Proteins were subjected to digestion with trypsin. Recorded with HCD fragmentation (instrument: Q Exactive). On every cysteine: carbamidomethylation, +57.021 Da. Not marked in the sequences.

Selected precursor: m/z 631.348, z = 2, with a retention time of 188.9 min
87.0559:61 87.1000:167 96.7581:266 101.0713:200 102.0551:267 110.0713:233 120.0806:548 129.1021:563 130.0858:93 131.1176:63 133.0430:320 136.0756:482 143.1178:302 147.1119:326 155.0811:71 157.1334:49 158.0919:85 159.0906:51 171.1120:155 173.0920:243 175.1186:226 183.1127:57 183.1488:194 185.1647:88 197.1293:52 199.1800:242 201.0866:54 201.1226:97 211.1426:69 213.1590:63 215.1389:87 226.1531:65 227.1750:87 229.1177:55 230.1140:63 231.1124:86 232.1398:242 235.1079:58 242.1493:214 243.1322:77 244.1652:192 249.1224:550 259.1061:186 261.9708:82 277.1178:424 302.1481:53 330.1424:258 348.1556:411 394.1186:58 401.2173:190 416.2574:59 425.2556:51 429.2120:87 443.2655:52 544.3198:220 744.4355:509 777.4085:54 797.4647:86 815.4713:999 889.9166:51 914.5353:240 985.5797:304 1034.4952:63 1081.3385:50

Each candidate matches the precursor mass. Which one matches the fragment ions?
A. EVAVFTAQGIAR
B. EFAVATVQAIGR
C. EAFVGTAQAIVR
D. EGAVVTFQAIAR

Option: B; peptide: EFAVATVQAIGR. Ion matches (b and y): 4 for A, 10 for B, 5 for C and 1 for D.

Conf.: firm
Marked peaks: 101.0713 Q immonium; 102.0551 a1; 120.0806 F immonium; 143.1178 internal AV-CO; 155.0811 internal AT-H2O; 158.0919 y1-NH3; 171.1120 internal AV; 173.0920 internal AT; 175.1186 y1; 183.1127 internal TV-H2O; 201.1226 internal TV; 232.1398 y2; 242.1493 internal AVA; 249.1224 a2; 259.1061 b2-H2O; 277.1178 b2; 330.1424 b3-H2O; 348.1556 b3; 416.2574 y4; 429.2120 b4-H2O; 544.3198 y5; 744.4355 y7; 797.4647 y8-H2O; 815.4713 y8; 914.5353 y9; 985.5797 y10